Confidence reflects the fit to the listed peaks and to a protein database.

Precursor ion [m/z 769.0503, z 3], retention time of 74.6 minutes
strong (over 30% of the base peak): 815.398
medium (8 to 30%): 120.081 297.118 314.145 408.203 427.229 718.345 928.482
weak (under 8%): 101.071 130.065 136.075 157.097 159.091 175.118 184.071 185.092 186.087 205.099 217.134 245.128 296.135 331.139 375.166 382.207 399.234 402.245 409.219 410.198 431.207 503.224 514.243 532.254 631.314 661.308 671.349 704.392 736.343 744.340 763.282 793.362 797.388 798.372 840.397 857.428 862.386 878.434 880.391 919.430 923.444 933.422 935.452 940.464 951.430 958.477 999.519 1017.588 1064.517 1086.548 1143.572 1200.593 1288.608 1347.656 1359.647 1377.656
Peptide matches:
- QGQIPFWTFGGSAIPSNDQVR | 0.99
Mods: none | Explained intensity: 84% | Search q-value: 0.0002 | Source protein: Protein ERGIC-53-like (LOC116302416, A0A6P8ILB3) | Precursor neutral mass: 2304.129 Da | Order not shown by the fragments: Q1-G2, P5-F6, N17-D18, Q19-V20
Annotation: 175.118 (y1); 402.245 (y3); 631.314 (y5); 718.345 (y6); 815.398 (y7); 408.203 (y7²⁺); 928.482 (y8); 999.519 (y9); 1086.548 (y10); 1143.572 (y11); 1200.593 (y12); 1347.656 (y13); 186.087 (b2); 314.145 (b3); 427.229 (b4); 671.349 (b6); 857.428 (b7); 958.477 (b8); 1377.656 (b13); 797.388 (y7-H2O); 798.372 (y7-NH3); 296.135 (b3-H2O); 297.118 (b3-NH3); 409.219 (b4-H2O); 410.198 (b4-NH3); 840.397 (b7-NH3); 940.464 (b8-H2O); 1288.608 (b12-H2O); 1359.647 (b13-H2O); 101.071 (a1); 399.234 (a4); 157.097 (internal PS-CO); 185.092 (internal PS); 205.099 (internal FG); 217.134 (internal PF-CO); 245.128 (internal PF); 431.207 (internal PFW); 532.254 (internal PFWT); 736.343 (internal PFWTFG); 120.081 (Imm-F); 159.091 (Imm-W)

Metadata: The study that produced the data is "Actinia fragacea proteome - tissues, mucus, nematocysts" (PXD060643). Sample: Actinia fragacea. Recorded for this sample: material: nematocysts; extract: SDT buffer protein extract, trypsin digest. The proteins underwent trypsin digestion. Mass spectrometer used: Q Exactive HF.